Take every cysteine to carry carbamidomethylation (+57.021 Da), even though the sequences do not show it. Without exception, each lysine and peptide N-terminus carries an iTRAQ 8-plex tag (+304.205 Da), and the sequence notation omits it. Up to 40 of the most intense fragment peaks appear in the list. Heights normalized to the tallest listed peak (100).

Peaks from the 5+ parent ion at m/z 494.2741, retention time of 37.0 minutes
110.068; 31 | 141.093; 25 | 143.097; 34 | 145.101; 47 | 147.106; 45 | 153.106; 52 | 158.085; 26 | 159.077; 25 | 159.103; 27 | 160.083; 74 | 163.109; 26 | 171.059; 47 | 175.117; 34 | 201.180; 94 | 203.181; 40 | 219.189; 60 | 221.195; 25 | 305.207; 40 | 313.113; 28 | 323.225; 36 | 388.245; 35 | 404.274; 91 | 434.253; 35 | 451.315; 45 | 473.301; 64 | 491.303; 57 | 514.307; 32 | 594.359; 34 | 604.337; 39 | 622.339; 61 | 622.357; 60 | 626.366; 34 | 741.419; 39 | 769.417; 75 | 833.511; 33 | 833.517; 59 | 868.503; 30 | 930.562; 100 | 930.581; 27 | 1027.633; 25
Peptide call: VSMFVLGTGDEPPPEKR
Posterior probability: 0.99
Chemical formula: C96[13C]14H179N27[15N]2O32S
Calculated monoisotopic mass: 2466.3402 Da
Mass error: -2.5 ppm
Matched intensity: 41%
Bonds covered: 9 of 16
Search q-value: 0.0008
Protein's organism: Mus musculus
Order taken from the database: L6-E11, P14-K16
Annotation:
* 175.117 = y(1)
* 833.517 = y(4)
* 930.562 = y(5)
* 1027.633 = y(6)
* 514.307 = y(6)²⁺
* 404.274 = b(1)
* 491.303 = b(2)
* 622.357 = b(3)
* 769.417 = b(4)
* 868.503 = b(5)
* 473.301 = b(2)-H2O
* 604.337 = b(3)-H2O
* 594.359 = a(3)
* 741.419 = a(4)

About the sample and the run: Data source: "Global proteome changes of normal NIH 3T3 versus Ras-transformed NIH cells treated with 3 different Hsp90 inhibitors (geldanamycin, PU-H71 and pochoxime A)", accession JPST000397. Sample from Mus musculus. The sample: material: cultured fibroblast cells; time: 24 h treatment; medium: DMEM with 10% fetal bovine serum; mixed in run: normal NIH-3T3 and Ras-transformed NIH-3T3 cells treated with vehicle (DMSO), geldanamycin, PU-H71 or pochoxime A. The digesting enzyme was trypsin. For these measurements the instrument was TripleTOF 5600.